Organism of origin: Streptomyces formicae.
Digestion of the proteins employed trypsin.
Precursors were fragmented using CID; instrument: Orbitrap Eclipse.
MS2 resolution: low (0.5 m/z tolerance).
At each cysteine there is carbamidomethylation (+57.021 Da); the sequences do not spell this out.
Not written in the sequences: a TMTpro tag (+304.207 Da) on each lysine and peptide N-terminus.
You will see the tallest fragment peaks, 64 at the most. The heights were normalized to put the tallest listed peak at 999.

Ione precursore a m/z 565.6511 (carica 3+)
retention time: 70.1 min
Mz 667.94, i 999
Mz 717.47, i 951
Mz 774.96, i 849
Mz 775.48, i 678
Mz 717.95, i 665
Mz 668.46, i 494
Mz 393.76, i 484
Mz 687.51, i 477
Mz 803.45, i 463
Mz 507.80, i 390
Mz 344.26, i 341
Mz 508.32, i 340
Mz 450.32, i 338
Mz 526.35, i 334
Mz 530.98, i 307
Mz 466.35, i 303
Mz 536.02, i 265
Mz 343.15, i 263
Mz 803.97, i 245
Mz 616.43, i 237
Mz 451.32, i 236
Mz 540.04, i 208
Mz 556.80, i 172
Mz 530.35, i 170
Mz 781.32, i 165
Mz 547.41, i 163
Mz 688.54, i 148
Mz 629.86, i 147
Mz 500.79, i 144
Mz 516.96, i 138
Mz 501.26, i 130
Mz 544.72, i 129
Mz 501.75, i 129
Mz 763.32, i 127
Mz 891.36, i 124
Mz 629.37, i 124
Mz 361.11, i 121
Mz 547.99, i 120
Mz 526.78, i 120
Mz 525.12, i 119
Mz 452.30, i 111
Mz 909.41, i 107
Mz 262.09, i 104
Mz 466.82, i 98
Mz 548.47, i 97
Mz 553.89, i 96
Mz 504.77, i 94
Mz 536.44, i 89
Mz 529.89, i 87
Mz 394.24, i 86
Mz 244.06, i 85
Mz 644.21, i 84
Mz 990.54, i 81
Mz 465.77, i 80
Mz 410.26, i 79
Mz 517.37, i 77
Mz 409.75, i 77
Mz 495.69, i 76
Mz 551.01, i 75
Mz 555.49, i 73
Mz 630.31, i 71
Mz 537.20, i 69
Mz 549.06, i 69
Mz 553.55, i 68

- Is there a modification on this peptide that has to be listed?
  No, none to report.

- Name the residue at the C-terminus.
  A, that is, alanine.

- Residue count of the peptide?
  Residue count: 14.

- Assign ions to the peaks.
  262.09 y3+ +DGA
361.11 y4+ +V
547.41 y6+ +GE
644.21 y7+ +P
781.32 y8+ +H
909.41 y9+ +Q
504.77 y10++ +V
517.37 b2+ +VL
616.43 b3+ +V
687.51 b4+ +A
526.35 b7++ +VQH
667.94 b10++ +PGE
717.47 b11++ +V
774.96 b12++ +D
803.45 b13++ +G
244.06 y3-H2O+
343.15 y4-H2O+
495.69 y10-H2O++
688.54 b4+ iso1

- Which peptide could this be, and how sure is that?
  VLVAVQHPGEVDGA 99%

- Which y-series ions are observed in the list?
  y3, y4, y6, y7, y8, y9 and y10.